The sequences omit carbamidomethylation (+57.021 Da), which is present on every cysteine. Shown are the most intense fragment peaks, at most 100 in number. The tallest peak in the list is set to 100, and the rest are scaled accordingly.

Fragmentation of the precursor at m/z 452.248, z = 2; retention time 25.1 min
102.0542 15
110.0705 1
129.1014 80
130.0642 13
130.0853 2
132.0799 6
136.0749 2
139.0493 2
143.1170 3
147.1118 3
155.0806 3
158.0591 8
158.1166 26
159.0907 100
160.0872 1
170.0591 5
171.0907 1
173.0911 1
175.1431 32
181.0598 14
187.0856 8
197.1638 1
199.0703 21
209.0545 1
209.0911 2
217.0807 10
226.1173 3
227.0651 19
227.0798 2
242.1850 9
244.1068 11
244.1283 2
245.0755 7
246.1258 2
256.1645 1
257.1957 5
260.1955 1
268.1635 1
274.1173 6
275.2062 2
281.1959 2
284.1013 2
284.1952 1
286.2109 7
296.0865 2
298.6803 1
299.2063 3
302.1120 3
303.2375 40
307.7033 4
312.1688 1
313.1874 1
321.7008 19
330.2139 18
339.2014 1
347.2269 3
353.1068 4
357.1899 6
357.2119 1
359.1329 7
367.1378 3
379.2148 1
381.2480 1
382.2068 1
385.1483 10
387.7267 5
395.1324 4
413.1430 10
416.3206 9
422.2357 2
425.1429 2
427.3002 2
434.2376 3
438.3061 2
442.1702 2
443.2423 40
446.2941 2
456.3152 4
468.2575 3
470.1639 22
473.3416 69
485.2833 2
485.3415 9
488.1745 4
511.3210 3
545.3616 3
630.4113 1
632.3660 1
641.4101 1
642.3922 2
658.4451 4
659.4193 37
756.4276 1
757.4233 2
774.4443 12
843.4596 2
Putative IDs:
  EDWGLK[Dimethyl]K	0.85
  EDWGLKK[Dimethyl]	0.05
Same sequence; the site is what is uncertain.
Modifications: dimethylation on K6; Formula: C42H66N10O12; Monoisotopic mass: 902.4862 Da; Matched intensity: 68%; Bond coverage: 6 of 6; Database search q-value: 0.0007; Protein match: Small ribosomal subunit protein bS6 (rpsF, A5FE77); Position in protein: 41-47; Observed mass: 902.481 Da; Residues the ladder does not order: none
Assignments (first sequence): 102.0542: a1; 129.1014: y1-H2O; 130.0853: y1-NH3; 147.1118: y1; 159.0907: imm W; 217.0807: a2; 227.0651: b2-H2O; 244.1068: internal WG; 245.0755: b2; 274.1173: internal DW-CO; 286.2109: y2-NH3; 302.1120: internal DW; 303.2375: y2; 321.7008: y5-NH3²⁺; 330.2139: y5²⁺; 357.1899: internal WGL; 359.1329: internal DWG; 379.2148: y6-NH3²⁺; 387.7267: y6²⁺; 413.1430: b3-H2O; 416.3206: y3; 443.2423: parent-H2O²⁺; 456.3152: y4-NH3; 470.1639: b4-H2O; 473.3416: y4; 488.1745: b4; 642.3922: y5-NH3; 659.4193: y5; 757.4233: y6-NH3; 774.4443: y6

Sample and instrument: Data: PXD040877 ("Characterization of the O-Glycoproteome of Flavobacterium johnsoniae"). Organism of origin: Flavobacterium johnsoniae UW101. Experimental condition: strain: UW101; material: soluble fraction; extract: SDS-PAGE gel bands, trypsin digest. Enzyme used for proteolysis: trypsin. MS/MS acquired on Orbitrap Fusion Lumos.